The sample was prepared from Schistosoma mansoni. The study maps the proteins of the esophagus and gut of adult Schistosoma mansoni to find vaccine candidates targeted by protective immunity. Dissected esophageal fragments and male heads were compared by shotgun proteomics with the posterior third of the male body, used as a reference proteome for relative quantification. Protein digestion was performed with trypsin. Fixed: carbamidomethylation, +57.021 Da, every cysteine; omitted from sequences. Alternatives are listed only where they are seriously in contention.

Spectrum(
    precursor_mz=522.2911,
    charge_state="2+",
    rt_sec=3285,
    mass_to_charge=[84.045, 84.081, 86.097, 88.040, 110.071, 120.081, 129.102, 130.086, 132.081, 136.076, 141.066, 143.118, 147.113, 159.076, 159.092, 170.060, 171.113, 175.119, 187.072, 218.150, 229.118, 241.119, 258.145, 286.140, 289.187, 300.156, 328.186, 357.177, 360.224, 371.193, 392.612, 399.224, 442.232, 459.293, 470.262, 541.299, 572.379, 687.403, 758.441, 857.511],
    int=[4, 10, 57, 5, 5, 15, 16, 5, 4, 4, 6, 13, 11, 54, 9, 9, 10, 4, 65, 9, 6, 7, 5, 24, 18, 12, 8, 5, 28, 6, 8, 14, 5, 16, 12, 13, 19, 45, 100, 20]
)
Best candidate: DAVADLVAAAK
Confidence in the match: very strong, 99%
PTMs: none | Molecular formula: C45H78N12O16 | Calculated mass: 1042.5659 Da | Intensity explained: 84% | Backbone bonds with an ion: 9 of 10 | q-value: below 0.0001 | Precursor neutral mass: 1042.568 Da
Peak labels: {"y1+": 147.11, "y2+": 218.15, "y3+": 289.19, "y4+": 360.22, "y5+": 459.29, "y6+": 572.38, "y7+": 687.40, "y8+": 758.44, "y9+": 857.51, "b2+": 187.07, "b3+": 286.14, "b4+": 357.18, "y1-H2O+": 129.10, "y1-NH3+": 130.09, "a1+": 88.04, "a2+": 159.08, "a3+": 258.15, "int AV-CO": 143.12, "int AV": 171.11, "int DL": 229.12, "int ADL": 300.16, "int DLV": 328.19, "int VADL": 399.22, "imm K-NH3": 84.08, "imm L/I": 86.10}